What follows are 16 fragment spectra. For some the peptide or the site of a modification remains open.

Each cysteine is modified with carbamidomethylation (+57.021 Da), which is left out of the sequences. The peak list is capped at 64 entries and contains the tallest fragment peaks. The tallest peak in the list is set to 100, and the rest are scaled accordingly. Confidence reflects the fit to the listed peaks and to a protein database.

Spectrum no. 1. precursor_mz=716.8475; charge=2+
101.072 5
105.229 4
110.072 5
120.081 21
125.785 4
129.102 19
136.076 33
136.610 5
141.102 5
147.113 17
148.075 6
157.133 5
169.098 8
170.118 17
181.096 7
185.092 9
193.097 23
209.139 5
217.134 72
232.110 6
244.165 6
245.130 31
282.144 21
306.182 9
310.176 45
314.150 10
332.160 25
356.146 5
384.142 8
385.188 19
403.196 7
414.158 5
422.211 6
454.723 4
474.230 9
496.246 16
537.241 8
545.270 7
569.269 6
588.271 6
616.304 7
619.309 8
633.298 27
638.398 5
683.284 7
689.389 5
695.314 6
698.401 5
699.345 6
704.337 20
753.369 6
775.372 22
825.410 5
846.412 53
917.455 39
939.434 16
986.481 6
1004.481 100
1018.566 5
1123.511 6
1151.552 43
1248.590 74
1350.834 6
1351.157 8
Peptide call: [+42.0106]-AAPFSAAAAHADYK, very strong, 99%
Modified residues: acetylation on the N-terminus; Backbone bonds with an ion: 11 of 13; Order not fixed by the main ion series: A1-A2, A11-D12
What each peak is:
Imm-H: 110.07
Imm-F: 120.08
y1-H2O: 129.10
Imm-Y: 136.08
internal AP-CO: 141.10
y1: 147.11
internal AP: 169.10
b2: 185.09
internal PF-CO: 217.13
internal PF: 245.13
b3: 282.14
y2: 310.18
internal PFS-H2O: 314.15
internal PFS: 332.16
internal APFS: 403.20
y4: 496.25
internal PFSAAA: 545.27
b6-H2O: 569.27
y5: 633.30
y6: 704.34
y7: 775.37
y8: 846.41
y9: 917.46
y10-H2O: 986.48
y10: 1004.48
b12: 1123.51
y11: 1151.55
y12: 1248.59

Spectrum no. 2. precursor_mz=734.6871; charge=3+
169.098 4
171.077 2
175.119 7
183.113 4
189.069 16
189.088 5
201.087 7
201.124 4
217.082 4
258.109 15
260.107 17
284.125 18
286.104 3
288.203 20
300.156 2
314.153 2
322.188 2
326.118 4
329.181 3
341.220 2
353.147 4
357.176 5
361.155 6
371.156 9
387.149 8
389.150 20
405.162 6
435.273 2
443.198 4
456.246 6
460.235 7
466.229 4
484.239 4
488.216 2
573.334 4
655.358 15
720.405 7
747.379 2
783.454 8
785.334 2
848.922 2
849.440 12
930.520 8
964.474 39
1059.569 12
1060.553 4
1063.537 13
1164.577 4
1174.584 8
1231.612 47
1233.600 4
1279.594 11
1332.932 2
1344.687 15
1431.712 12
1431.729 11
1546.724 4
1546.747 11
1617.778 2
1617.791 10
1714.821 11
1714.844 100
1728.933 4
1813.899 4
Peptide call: MGAEVPADSLGDEFKGYIFR, very strong, 99%
Modified residues: none; Backbone bonds with an ion: 17 of 19; Order not fixed by the main ion series: M1-G2, G16-Y17
What each peak is:
internal PA: 169.10
y1: 175.12
internal SL-H2O: 183.11
b2: 189.07
internal AE: 201.09
internal SL: 201.12
internal GAE: 258.11
b3: 260.11
internal PAD: 284.13
internal AEV: 300.16
y2: 322.19
internal GAEV: 357.18
a4: 361.16
internal PADS: 371.16
b4: 389.15
y3: 435.27
internal PADSL: 484.24
b5: 488.22
y5: 655.36
y6: 783.45
y15-H2O++: 848.92
y7: 930.52
y8: 1059.57
y9: 1174.58
y10: 1231.61
y11: 1344.69
y12: 1431.73
y13: 1546.75
y14: 1617.79
y15: 1714.84
y16: 1813.90

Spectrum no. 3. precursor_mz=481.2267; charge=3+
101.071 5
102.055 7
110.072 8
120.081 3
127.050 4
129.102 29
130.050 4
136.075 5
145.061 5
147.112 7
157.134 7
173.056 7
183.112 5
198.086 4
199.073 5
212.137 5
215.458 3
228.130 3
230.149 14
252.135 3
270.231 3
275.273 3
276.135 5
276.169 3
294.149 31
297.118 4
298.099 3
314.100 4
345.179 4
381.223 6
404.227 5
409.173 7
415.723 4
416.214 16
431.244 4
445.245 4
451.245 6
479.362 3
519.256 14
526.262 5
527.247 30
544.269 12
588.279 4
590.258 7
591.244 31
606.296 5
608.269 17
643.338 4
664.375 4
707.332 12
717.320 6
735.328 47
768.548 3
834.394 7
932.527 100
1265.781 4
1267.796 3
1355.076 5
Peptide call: KFQDSEVQADM[+15.9949]K, very strong, 99%
Modified residues: oxidation on M11; Backbone bonds with an ion: 8 of 11; Order not fixed by the main ion series: K1-F2, S5-E6, Q8-A9
What each peak is:
Imm-Q: 101.07
Imm-E: 102.06
Imm-F: 120.08
y1-H2O: 129.10
y1: 147.11
y2-CH4SO: 230.15
y2-H2O: 276.14
b2: 276.17
y2: 294.15
b3: 404.23
y3: 409.17
y4-CH4SO: 416.21
b4: 519.26
y5-CH4SO: 544.27
b5-H2O: 588.28
y5-H2O: 590.26
y5-NH3: 591.24
y5: 608.27
y6-CH4SO: 643.34
y6: 707.33
b6-H2O: 717.32
b6: 735.33
b7: 834.39

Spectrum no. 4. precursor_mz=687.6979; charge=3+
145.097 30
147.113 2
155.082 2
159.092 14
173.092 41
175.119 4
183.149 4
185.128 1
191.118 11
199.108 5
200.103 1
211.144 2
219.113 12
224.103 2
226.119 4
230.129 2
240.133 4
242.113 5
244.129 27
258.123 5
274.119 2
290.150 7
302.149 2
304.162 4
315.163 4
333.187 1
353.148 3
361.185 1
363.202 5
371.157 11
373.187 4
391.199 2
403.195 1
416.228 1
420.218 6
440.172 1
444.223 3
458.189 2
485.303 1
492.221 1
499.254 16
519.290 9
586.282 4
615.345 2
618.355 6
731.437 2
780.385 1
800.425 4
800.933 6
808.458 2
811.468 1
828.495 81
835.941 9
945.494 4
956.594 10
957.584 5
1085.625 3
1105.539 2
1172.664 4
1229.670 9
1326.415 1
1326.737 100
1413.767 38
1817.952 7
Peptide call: TAAFAWSPGSEKPLVVSGTR, very strong, 99%
Modified residues: none; Backbone bonds with an ion: 17 of 19; Order not fixed by the main ion series: T1-A2, G18-T19
What each peak is:
a2: 145.10
b2-H2O: 155.08
Imm-W: 159.09
b2: 173.09
y1: 175.12
internal PL-CO: 183.15
internal AF-CO: 191.12
internal PL: 211.14
internal AF: 219.11
internal SPG-H2O: 224.10
b3-H2O: 226.12
internal AW-CO: 230.13
internal SPG: 242.11
b3: 244.13
internal AW: 258.12
internal WS: 274.12
internal AAF: 290.15
y3: 333.19
internal AAFA: 361.19
a4: 363.20
internal PGSE: 371.16
b4-H2O: 373.19
b4: 391.20
y4-NH3: 403.20
y4: 420.22
b5-H2O: 444.22
internal FAWS: 492.22
internal PGSEK: 499.25
y5: 519.29
y12++: 615.35
y6: 618.36
y7: 731.44
y15++: 800.43
y15++ 13C: 800.93
y8-NH3: 811.47
y8: 828.50
y16++: 835.94
y9: 956.59
y10: 1085.63
y11: 1172.66
y12: 1229.67
y13: 1326.74
y14: 1413.77
y17: 1817.95

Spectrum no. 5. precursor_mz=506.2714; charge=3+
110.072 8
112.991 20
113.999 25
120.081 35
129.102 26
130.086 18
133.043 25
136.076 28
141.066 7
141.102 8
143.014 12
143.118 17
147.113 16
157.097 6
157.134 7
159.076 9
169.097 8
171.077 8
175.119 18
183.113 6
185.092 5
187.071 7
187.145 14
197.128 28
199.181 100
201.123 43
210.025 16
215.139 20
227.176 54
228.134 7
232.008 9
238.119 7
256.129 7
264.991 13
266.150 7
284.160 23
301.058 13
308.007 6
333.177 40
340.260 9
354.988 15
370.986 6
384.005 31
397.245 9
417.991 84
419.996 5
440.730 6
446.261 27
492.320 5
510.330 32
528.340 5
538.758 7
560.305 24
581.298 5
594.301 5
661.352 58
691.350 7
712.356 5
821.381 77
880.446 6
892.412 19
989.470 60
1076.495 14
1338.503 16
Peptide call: LILTSPACTNIGEK, very strong, 99%
Modified residues: only the fixed ones; Backbone bonds with an ion: 11 of 13; Order not fixed by the main ion series: G12-E13
What each peak is:
y1-H2O: 129.10
y1-NH3: 130.09
Imm-C(cam): 133.04
internal PA-CO: 141.10
y1: 147.11
internal SP-CO: 157.10
internal GE-CO: 159.08
internal PA: 169.10
internal SP: 185.09
internal GE: 187.07
internal LT-CO: 187.15
internal LT-H2O: 197.13
a2: 199.18
internal LT: 215.14
b2: 227.18
internal NI: 228.13
internal SPA-H2O: 238.12
internal SPA: 256.13
y3: 333.18
b3: 340.26
y4: 446.26
b5-H2O: 510.33
b5: 528.34
y10++: 538.76
y5: 560.31
y6: 661.35
y7: 821.38
y8: 892.41
y9: 989.47
y10: 1076.50

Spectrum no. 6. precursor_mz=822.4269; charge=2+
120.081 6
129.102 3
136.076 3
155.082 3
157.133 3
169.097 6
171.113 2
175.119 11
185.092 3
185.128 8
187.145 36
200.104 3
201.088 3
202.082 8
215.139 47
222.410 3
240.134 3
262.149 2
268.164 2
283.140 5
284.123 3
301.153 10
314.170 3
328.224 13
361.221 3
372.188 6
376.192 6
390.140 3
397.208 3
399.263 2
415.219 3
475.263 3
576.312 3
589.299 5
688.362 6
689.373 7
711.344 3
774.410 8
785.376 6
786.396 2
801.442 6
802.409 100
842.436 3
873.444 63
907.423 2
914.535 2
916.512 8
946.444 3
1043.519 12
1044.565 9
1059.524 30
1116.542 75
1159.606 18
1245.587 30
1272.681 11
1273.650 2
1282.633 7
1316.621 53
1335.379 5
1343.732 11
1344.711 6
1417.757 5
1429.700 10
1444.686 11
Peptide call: TLIAEGWAPTNEVSR, very strong, 99%
Modified residues: none; Backbone bonds with an ion: 10 of 14; Order not fixed by the main ion series: T1-L2, P9-E12
What each peak is:
internal IA-CO: 157.13
internal AP: 169.10
y1: 175.12
internal IA: 185.13
a2: 187.15
internal AE: 201.09
b2: 215.14
y2: 262.15
internal IAE: 314.17
b3: 328.22
y3: 361.22
b4: 399.26
y7-NH3: 785.38
y7: 802.41
b8: 842.44
y8: 873.44
y9: 1059.52
y10: 1116.54
y11: 1245.59
y12: 1316.62
y13: 1429.70

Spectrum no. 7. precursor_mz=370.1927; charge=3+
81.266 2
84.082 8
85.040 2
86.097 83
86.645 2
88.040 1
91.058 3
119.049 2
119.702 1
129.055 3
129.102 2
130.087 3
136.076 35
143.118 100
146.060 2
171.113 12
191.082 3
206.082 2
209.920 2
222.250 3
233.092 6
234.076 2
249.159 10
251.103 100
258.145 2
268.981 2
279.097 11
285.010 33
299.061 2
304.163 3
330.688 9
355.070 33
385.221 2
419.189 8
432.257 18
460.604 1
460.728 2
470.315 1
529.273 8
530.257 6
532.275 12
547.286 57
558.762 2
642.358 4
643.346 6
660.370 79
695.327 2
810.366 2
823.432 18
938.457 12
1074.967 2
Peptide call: GLDYIDREK, very strong, 99%
Modified residues: none; Backbone bonds with an ion: 5 of 8; Order not fixed by the main ion series: G1-L2, R7-K9
What each peak is:
Imm-K-NH3: 84.08
Imm-L/I: 86.10
Imm-D: 88.04
y1-H2O: 129.10
y1-NH3: 130.09
Imm-Y: 136.08
a2: 143.12
b2: 171.11
internal DY-CO: 251.10
a3: 258.15
internal DY: 279.10
y5++: 330.69
internal IDR: 385.22
y3: 432.26
y7-H2O++: 460.73
y4-H2O: 529.27
y4-NH3: 530.26
y4: 547.29
y5-H2O: 642.36
y5-NH3: 643.35
y5: 660.37
y6: 823.43
y7: 938.46

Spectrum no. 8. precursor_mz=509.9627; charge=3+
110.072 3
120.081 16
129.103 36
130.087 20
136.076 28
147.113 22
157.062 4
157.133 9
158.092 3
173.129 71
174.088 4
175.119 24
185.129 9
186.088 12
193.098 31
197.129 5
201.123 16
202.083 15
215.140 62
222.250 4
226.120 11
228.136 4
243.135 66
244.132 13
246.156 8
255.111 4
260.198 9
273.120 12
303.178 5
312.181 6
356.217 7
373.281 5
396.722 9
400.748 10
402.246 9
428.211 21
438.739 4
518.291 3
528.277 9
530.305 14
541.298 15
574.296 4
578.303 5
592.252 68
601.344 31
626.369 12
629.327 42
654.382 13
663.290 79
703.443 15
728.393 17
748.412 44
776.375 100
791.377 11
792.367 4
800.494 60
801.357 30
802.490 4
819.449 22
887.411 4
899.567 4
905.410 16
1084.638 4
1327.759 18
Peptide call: SLDKGQVPSKDILK, very strong, 99%
Modified residues: none; Backbone bonds with an ion: 7 of 13; Order not fixed by the main ion series: S1-L2, D3-K4, G5-Q6, P8-D11
What each peak is:
y1-H2O: 129.10
y1-NH3: 130.09
y1: 147.11
a2: 173.13
b2: 201.12
y2: 260.20
y3: 373.28
y7++: 400.75
internal PSKDI: 541.30
b11++: 578.30
b6: 629.33
internal PSKDIL: 654.38
b7: 728.39
y7: 800.49
y10: 1084.64
y12: 1327.76

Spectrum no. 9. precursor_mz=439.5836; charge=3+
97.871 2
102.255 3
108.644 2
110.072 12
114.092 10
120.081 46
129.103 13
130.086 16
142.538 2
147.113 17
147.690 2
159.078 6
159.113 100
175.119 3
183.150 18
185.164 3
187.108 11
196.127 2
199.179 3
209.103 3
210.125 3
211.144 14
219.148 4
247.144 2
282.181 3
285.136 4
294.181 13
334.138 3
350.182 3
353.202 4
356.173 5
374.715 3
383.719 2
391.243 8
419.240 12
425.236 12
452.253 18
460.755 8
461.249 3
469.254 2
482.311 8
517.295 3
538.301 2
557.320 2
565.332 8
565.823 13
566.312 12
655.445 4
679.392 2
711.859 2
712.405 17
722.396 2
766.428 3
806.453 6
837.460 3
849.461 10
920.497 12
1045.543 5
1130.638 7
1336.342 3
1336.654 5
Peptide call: SVPLAHFISAFK, very strong, 99%
Modified residues: none; Backbone bonds with an ion: 9 of 11; Order not fixed by the main ion series: S1-V2, S9-A10
What each peak is:
Imm-H: 110.07
Imm-F: 120.08
y1-H2O: 129.10
y1-NH3: 130.09
y1: 147.11
internal SA: 159.08
a2: 159.11
internal PL-CO: 183.15
b2: 187.11
internal AH: 209.10
internal PL: 211.14
internal PLA: 282.18
internal HF: 285.14
y2: 294.18
internal AHF: 356.17
internal PLAH: 419.24
y7++: 425.24
y4: 452.25
y8++: 460.76
internal LAHF: 469.25
y9++: 517.30
y5: 565.33
y10++: 565.82
internal PLAHF: 566.31
internal PLAHFI: 679.39
y6: 712.41
y7: 849.46
y8: 920.50
y10: 1130.64

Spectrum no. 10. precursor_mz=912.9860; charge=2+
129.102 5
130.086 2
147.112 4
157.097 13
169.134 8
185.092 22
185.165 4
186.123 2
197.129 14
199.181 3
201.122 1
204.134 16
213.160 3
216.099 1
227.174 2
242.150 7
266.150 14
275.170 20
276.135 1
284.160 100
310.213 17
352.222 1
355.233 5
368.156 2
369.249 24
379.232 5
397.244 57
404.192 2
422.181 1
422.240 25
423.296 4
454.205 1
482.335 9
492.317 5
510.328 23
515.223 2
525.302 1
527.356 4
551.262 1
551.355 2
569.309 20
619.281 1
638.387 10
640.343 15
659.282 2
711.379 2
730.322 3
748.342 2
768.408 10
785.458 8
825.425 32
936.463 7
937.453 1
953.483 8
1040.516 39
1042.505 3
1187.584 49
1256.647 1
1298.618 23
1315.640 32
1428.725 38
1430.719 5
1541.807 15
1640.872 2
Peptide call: SPVILQFSQGGAAFFAGK, very strong, 99%
Modified residues: none; Backbone bonds with an ion: 16 of 17; Order not fixed by the main ion series: S1-P2
What each peak is:
y1-H2O: 129.10
y1-NH3: 130.09
y1: 147.11
a2: 157.10
internal PV-CO: 169.13
b2: 185.09
internal VI-CO: 185.17
y2-H2O: 186.12
internal PV: 197.13
internal IL-CO: 199.18
y2: 204.13
internal VI: 213.16
internal SQ: 216.10
internal IL: 227.17
internal LQ: 242.15
b3-H2O: 266.15
y3: 275.17
internal QF: 276.14
b3: 284.16
internal PVI: 310.21
internal ILQ: 355.23
a4: 369.25
b4-H2O: 379.23
b4: 397.24
y4: 422.24
internal PVIL: 423.30
a5: 482.34
b5-H2O: 492.32
b5: 510.33
internal PVILQ: 551.36
y5: 569.31
b6: 638.39
y6: 640.34
y7: 711.38
y8: 768.41
b7: 785.46
y9: 825.43
y10-NH3: 936.46
y10: 953.48
y11: 1040.52
y12: 1187.58
y13-NH3: 1298.62
y13: 1315.64
y14: 1428.73
y15: 1541.81
y16: 1640.87

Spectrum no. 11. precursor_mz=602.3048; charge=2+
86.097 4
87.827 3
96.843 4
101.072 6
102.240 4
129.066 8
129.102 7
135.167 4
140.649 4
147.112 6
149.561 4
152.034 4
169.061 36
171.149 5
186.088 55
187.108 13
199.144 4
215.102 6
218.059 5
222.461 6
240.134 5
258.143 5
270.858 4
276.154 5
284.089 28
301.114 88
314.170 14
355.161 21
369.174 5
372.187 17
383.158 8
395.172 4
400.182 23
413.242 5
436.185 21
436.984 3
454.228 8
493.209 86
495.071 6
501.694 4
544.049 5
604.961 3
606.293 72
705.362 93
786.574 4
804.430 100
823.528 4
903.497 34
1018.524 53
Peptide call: GQDVVVLGCEK, very strong, 99%
Modified residues: only the fixed ones; Backbone bonds with an ion: 9 of 10; Order not fixed by the main ion series: G1-Q2
What each peak is:
Imm-L/I: 86.10
Imm-Q: 101.07
y1-H2O: 129.10
y1: 147.11
b2-NH3: 169.06
internal VV-CO: 171.15
b2: 186.09
internal DV-CO: 187.11
internal VV: 199.14
internal DV: 215.10
internal GC: 218.06
y2-H2O: 258.14
y2: 276.15
b3-NH3: 284.09
b3: 301.11
internal DVV: 314.17
a4: 372.19
b4-NH3: 383.16
b4: 400.18
internal DVVV: 413.24
y3: 436.19
y4: 493.21
y5: 606.29
y6: 705.36
y7: 804.43
y8: 903.50
y9: 1018.52

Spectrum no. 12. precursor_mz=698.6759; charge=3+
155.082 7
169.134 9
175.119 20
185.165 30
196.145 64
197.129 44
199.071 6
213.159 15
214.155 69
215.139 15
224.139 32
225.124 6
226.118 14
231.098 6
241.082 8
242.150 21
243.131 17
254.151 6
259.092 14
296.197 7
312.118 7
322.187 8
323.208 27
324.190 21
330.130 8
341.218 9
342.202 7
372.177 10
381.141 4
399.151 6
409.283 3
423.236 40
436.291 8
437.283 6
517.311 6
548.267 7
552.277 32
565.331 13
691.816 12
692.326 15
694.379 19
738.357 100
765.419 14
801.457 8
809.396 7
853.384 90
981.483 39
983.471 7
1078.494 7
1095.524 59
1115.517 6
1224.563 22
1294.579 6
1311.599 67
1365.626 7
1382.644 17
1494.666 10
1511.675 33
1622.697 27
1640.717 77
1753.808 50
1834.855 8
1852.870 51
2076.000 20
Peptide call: QIVIEEASENKDWETFR, very strong, 99%
Modified residues: none; Backbone bonds with an ion: 15 of 16; Order not fixed by the main ion series: Q1-I2
What each peak is:
y1: 175.12
internal IV-CO: 185.17
internal IV: 213.16
a2: 214.16
internal IE-CO: 215.14
b2-H2O: 224.14
b2-NH3: 225.12
internal ET: 231.10
internal EE-H2O: 241.08
b2: 242.15
internal IE: 243.13
internal EE: 259.09
internal EEA-H2O: 312.12
y2: 322.19
b3-H2O: 323.21
b3-NH3: 324.19
internal EEA: 330.13
b3: 341.22
internal VIE: 342.20
internal IEE: 372.18
y3: 423.24
b4-H2O: 436.29
y8++: 548.27
y4: 552.28
b5-H2O: 565.33
y11++: 691.82
b6-H2O: 694.38
y5: 738.36
b7-H2O: 765.42
y6: 853.38
y7: 981.48
y8-NH3: 1078.49
y8: 1095.52
y9: 1224.56
y10-NH3: 1294.58
y10: 1311.60
y11: 1382.64
y12: 1511.68
y13-H2O: 1622.70
y13: 1640.72
y14: 1753.81
y15-H2O: 1834.86
y15: 1852.87

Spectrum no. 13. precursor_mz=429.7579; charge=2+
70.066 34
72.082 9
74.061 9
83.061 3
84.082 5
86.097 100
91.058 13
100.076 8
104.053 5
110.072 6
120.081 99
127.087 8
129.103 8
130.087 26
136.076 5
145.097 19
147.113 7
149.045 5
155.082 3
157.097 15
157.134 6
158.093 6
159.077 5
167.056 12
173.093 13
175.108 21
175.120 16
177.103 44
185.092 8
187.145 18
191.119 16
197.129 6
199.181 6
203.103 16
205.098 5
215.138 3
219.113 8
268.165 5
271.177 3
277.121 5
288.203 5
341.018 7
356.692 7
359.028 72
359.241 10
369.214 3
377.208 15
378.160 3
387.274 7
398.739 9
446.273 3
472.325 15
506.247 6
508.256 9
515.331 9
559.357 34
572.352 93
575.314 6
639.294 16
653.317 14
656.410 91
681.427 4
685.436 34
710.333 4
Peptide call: TTPSLALR, very strong, 99%
Modified residues: none; Backbone bonds with an ion: 6 of 7; Order not fixed by the main ion series: none
What each peak is:
Imm-P: 70.07
a1: 74.06
Imm-L/I: 86.10
y1-NH3: 158.09
a2: 175.11
y1: 175.12
b2-H2O: 185.09
b2: 203.10
y2-NH3: 271.18
y2: 288.20
y3: 359.24
internal PSLA: 369.21
y4: 472.33
y5: 559.36
y6: 656.41

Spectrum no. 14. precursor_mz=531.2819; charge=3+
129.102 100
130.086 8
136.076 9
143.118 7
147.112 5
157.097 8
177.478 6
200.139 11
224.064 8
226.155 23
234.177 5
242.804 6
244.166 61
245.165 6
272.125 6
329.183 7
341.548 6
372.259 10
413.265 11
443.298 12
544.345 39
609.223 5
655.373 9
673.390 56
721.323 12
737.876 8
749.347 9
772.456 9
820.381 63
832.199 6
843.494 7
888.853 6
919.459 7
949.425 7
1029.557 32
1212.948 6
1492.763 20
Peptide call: VGDYKGEAVETAKPK, very strong, 99%
Modified residues: none; Backbone bonds with an ion: 12 of 14; Order not fixed by the main ion series: Y4-K5, G6-E7
What each peak is:
a2: 129.10
y1-NH3: 130.09
Imm-Y: 136.08
y1: 147.11
b2: 157.10
internal AK: 200.14
y2-H2O: 226.16
y2: 244.17
b3: 272.13
y3: 372.26
y4: 443.30
y5: 544.35
y6-H2O: 655.37
y6: 673.39
y14-H2O++: 737.88
b7: 749.35
y7: 772.46
b8: 820.38
y8: 843.49
b9: 919.46
y10: 1029.56
y14: 1492.76

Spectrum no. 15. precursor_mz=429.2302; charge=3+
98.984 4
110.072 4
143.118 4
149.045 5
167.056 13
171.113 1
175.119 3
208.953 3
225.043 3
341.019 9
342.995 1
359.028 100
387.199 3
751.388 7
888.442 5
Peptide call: VAGAVHGGLHPDR, strong, 90%
Modified residues: none; Backbone bonds with an ion: 5 of 12; Order not fixed by the main ion series: V1-A2, G3-V5, G7-H10, P11-D12
What each peak is:
Imm-H: 110.07
a2: 143.12
b2: 171.11
y1: 175.12
y3: 387.20
y7: 751.39
y8: 888.44

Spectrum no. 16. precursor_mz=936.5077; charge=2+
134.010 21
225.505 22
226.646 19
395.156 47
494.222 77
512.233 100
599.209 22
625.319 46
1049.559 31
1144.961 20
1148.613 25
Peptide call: [-17.0265]-QAETVLVVFGSVEAQLAK, weak, 60%
What each peak is:
b4-H2O: 395.16
b5-H2O: 494.22
b5: 512.23
b6: 625.32
y10: 1049.56
y11: 1148.61

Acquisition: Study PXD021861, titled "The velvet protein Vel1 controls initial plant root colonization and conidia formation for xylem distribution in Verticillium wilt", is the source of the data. The material is from Verticillium dahliae JR2. Protease: trypsin. The instrument in this experiment was Q Exactive HF. Fragment m/z values are singly charged equivalents where a charge could be assigned, and as recorded otherwise.